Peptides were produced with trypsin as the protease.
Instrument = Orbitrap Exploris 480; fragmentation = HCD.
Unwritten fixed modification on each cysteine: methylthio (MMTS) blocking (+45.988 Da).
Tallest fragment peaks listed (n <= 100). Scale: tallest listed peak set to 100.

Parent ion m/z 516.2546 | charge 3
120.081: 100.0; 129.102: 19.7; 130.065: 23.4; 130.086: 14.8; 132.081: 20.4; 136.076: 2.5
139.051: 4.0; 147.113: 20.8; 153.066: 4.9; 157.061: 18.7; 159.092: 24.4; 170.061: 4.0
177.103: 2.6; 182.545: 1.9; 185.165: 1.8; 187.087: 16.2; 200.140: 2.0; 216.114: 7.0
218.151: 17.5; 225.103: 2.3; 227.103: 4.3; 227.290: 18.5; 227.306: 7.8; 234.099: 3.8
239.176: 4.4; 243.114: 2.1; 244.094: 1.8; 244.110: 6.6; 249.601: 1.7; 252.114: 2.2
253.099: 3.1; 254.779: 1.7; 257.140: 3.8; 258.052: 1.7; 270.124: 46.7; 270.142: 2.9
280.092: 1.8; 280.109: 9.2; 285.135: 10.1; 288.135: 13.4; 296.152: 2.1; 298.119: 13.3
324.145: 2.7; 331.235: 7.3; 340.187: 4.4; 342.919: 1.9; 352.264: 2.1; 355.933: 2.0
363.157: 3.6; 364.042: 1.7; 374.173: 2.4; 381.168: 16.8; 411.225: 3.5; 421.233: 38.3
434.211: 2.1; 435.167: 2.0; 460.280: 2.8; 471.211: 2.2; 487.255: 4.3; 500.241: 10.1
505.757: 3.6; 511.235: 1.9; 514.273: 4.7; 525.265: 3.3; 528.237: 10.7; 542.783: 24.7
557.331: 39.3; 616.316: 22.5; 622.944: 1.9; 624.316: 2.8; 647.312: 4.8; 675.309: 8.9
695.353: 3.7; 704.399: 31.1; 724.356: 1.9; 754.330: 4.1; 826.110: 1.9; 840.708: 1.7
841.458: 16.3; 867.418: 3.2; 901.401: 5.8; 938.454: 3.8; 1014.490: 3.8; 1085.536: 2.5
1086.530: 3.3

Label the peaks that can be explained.
- y1+ +K, 147.11
- y2+ +A, 218.15
- y3+ +L, 331.24
- y4+ +E, 460.28
- y5+ +P, 557.33
- y6+ +F, 704.40
- y7+ +H, 841.46
- y7++, 421.23
- y8++ +W, 514.27
- y9++ +G, 542.78
- y10++ +F, 616.32
- y1-H2O+, 129.10
- y1-NH3+, 130.09
- y2-H2O+, 200.14
- y8-NH3++, 505.76
- b2-H2O+, 298.12
- a2+, 288.14
- GW-CO internal, 216.11
- PE internal, 227.10
- GW internal, 244.11
- HF-CO internal, 257.14
- HF internal, 285.14
- WH-CO internal, 296.15
- WH internal, 324.15
- PEL internal, 340.19
- FPE internal, 374.17
- GWH internal, 381.17
- PELA internal, 411.23
- FPEL internal, 487.26
- HFPE internal, 511.24
- FGWH internal, 528.24
- immonium F, 120.08
- immonium W, 159.09

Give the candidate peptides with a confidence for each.
EWFGWHFPELAK (firm, 99%)

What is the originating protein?
Probable nucleolar protein 5-1 (NOP5-1, O04658), residues 183 to 194; number of other genes with the same peptide: 3.

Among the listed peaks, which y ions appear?
y1, y2, y3, y4, y5, y6, y7, y8, y9 and y10.